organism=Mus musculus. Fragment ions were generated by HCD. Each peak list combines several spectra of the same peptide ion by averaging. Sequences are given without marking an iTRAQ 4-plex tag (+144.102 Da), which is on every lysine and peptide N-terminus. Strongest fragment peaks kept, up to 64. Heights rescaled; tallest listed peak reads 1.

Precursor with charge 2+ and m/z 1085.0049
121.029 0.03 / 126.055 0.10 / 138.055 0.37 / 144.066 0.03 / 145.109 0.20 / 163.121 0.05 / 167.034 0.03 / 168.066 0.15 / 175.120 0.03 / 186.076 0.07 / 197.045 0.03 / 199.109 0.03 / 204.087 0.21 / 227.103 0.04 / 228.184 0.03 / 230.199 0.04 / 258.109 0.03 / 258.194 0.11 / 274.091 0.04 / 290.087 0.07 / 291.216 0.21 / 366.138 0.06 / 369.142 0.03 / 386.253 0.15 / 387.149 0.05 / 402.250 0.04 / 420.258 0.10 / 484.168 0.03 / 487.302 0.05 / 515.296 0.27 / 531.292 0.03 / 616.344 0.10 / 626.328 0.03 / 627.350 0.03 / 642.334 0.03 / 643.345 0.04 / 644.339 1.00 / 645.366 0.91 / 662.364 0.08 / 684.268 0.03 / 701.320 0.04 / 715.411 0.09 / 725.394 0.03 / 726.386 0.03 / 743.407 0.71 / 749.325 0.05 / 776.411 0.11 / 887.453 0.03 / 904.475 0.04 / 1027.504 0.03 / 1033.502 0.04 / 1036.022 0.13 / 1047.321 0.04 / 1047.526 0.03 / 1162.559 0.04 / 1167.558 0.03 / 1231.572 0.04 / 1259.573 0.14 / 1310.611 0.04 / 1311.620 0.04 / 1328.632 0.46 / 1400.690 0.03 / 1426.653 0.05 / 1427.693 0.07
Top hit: LQEEVPS(ph)EEQMPQEK
Certainty: 99%
Could also be: none
Modified residues: phosphorylation on S7 | Calculated monoisotopic mass: 2167.9952 Da | Source protein: Golgi membrane protein 1 (Golm1, Q91XA2) | Stretches of unproven order: P6-S7, P12-Q13
Fragment ions:
  291.216 y1
  420.258 y2
  645.366 y4
  776.411 y5
  904.475 y6
  1162.559 y8
  258.194 b1
  386.253 b2
  515.296 b3
  644.339 b4
  743.407 b5
  402.250 y2-H2O
  531.292 y3-NH3
  887.453 y6-NH3
  1231.572 y9-H3PO4
  1328.632 y10-H3PO4
  1427.693 y11-H3PO4
  626.328 b4-H2O
  725.394 b5-H2O
  726.386 b5-NH3
  1167.558 b9-H3PO4
  230.199 a1
  487.302 a3
  616.344 a4
  715.411 a5
  1036.022 prec-H3PO4(2+)
  258.109 int(QE)
  369.142 int(QEE-H2O)
  387.149 int(QEE)
  145.109 intact tag